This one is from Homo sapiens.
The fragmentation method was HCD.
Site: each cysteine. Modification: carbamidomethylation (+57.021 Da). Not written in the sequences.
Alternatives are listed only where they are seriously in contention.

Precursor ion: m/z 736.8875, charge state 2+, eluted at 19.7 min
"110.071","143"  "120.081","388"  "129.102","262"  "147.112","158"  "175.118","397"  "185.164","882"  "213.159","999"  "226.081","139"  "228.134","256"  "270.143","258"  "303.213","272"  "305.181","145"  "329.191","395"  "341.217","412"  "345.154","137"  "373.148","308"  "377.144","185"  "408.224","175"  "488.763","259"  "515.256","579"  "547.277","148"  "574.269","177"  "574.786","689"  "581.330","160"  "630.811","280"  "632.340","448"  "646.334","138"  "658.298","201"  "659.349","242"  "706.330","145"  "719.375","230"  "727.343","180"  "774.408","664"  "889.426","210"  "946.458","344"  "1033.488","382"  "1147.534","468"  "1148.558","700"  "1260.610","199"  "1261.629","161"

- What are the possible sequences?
  LVINSGN(deam)GAVEDRK
Conf.: firm, 99%

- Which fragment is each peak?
  b_2+ = 213.159; a_2+ = 185.164; y_7+ = 774.408; y_11+ = 1147.534; y_10+ = 1033.488; y_9+ = 946.458; y_12++ = 630.811; y_2+ = 303.213; y_1-H2O+ = 129.102; internal-IN = 228.134; y_12+ = 1260.610; y_11++ = 574.269; y_1+ = 147.112; y_4+ = 547.277

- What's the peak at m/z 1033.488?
  m/z 1033.488 is identified as y_10+, representing the last 10 residues (SGNGAVEDRK), charge 1+.

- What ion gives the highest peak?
  The identity of the m/z 213.159 peak is b_2+: the first 2 residues (LV), charge 1+.

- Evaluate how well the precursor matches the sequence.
  The m/z should be 736.8888 in theory, so the error is -1.8 ppm.

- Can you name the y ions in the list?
  y1, y2, y4, y7, y9, y10, y11 and y12.